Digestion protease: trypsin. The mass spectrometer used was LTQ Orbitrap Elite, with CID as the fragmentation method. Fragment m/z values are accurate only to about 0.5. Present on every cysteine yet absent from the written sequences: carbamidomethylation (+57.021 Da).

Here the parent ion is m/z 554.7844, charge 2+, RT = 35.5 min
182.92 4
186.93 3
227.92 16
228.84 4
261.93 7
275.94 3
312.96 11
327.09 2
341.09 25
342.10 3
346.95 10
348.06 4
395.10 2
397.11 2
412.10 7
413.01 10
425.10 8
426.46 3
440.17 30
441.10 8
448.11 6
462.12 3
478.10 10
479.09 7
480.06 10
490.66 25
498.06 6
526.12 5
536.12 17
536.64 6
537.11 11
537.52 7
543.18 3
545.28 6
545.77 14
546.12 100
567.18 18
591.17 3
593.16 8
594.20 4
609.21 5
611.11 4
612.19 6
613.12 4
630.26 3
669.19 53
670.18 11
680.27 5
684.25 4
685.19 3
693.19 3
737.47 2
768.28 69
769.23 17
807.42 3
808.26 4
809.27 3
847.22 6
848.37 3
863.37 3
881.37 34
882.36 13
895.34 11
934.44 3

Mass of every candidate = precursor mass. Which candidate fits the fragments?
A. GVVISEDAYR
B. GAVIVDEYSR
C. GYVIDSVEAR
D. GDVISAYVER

B = GAVIVDEYSR.

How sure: firm, 99%
Ions assigned:
b_3: 227.92
b_4: 341.09
y_3: 425.10
b_5: 440.17
y_8^2: 490.66
y_4-H2O: 536.12
p-H2O^2: 546.12
y_5: 669.19
y_5 13C: 670.18
b_7: 684.25
y_6: 768.28
y_6 13C: 769.23
b_8: 847.22
b_8 13C: 848.37
y_7-H2O: 863.37
y_7: 881.37
y_7 13C: 882.36
b_9: 934.44